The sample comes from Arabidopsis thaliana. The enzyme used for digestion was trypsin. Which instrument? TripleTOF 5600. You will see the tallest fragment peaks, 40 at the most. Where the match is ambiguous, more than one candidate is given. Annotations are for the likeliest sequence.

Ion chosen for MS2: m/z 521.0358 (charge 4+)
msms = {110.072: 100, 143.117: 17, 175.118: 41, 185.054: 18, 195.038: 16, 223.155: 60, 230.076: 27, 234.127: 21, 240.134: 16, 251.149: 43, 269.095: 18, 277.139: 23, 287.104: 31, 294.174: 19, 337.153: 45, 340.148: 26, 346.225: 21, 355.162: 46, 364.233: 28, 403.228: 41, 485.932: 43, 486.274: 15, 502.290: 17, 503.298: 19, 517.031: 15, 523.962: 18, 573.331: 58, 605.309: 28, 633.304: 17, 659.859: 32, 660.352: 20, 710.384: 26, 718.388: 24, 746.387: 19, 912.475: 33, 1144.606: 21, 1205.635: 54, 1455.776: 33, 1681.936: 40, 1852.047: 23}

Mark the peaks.
- y1, 175.118
- y3, 403.228
- y4, 502.290
- y5, 573.331
- y6, 710.384
- y8, 912.475
- y10, 1205.635
- y11^2, 659.859
- y12, 1455.776
- y12^3, 485.932
- y14, 1681.936
- y16, 1852.047
- b2, 230.076
- b3, 287.104
- b7-NH3, 746.387
- LH-CO internal, 223.155
- LH internal, 251.149
- LLH internal, 364.233
- imm H, 110.072

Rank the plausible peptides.
1. DNGLLLHIHRAMHAVIDR, probability 99%

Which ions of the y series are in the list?
y1, y3, y4, y5, y6, y8, y10, y11, y12, y14 and y16.